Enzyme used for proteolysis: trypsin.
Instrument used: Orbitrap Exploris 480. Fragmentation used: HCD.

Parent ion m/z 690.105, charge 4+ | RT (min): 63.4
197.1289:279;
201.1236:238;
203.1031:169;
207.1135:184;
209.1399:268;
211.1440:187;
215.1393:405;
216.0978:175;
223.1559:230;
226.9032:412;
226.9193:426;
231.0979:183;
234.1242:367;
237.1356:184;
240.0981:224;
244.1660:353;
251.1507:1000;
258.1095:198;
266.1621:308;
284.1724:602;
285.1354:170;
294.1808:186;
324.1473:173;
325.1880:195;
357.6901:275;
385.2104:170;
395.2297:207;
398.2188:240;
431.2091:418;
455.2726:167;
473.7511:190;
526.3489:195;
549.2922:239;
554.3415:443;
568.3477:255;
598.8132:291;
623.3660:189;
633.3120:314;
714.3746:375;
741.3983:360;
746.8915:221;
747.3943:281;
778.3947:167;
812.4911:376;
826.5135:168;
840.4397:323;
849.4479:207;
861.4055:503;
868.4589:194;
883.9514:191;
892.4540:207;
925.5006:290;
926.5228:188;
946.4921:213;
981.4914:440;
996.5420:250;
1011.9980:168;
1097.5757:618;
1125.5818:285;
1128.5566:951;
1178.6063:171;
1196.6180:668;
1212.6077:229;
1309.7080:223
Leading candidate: VQRAVC(+57.02)M(+15.99)LSNTTAIAEAWARLDHK
How sure: almost certain, 99%
Formula: C117H193N37O36S2; Theoretical neutral mass: 2756.3850 Da; Backbone bonds with an ion: 12 of 23; Residues whose order the peaks leave open: V1-A4, S9-T11, T12-A13, W18-D22, H23-K24
What each peak is: y10 1196.6180, y2 284.1724, b7 861.4055, b5 554.3415, b7^2 431.2091, b6 714.3746, y13^2 741.3983, y2-18 266.1621, y10^2 598.8132, y7 925.5006, y9 1125.5818, b6^2 357.6901, y8 996.5420, y11 1309.7080, y16^2 892.4540, a5 526.3489, y16-17^2 883.9514, y10-18 1178.6063, internal AIAE 385.2104, b4 455.2726